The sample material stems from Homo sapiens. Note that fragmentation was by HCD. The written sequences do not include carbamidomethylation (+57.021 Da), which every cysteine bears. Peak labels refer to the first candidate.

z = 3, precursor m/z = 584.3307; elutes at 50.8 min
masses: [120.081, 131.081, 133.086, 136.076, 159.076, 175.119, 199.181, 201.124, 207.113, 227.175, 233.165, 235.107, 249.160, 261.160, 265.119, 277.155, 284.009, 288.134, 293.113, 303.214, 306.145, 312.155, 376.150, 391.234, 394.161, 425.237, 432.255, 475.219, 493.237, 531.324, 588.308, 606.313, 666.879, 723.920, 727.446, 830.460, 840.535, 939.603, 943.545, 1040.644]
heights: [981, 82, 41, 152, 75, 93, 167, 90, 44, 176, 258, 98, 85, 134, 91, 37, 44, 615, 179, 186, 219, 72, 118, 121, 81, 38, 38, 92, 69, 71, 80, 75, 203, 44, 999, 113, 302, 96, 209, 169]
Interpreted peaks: [(727.45, "y6"), (120.08, "imm F"), (288.13, "b3-H2O"), (840.54, "y7"), (233.17, "internal-FL-CO"), (306.15, "b3"), (666.88, "y11++"), (303.21, "y2"), (293.11, "internal-YE"), (1040.64, "y9"), (136.08, "imm Y"), (261.16, "internal-FL"), (376.15, "internal-YET-H2O"), (235.11, "internal-SF"), (939.60, "y8"), (175.12, "y1"), (265.12, "internal-YE-CO"), (201.12, "internal-TV"), (249.16, "internal-LY-CO"), (131.08, "a2"), (394.16, "internal-YET"), (159.08, "b2"), (531.32, "y4"), (207.11, "internal-SF-CO"), (425.24, "internal-PVVE"), (432.26, "y3"), (277.16, "internal-LY")]
Candidate sequences:
  ASFLYETVLPVVEKR: 99%
Molecular formula: C82H131N19O23
Explained intensity: 81%
Taxon: Homo sapiens
Neutral mass: 1749.970 Da
Stretches of unproven order: A1-S2, Y5-E6, P10-V11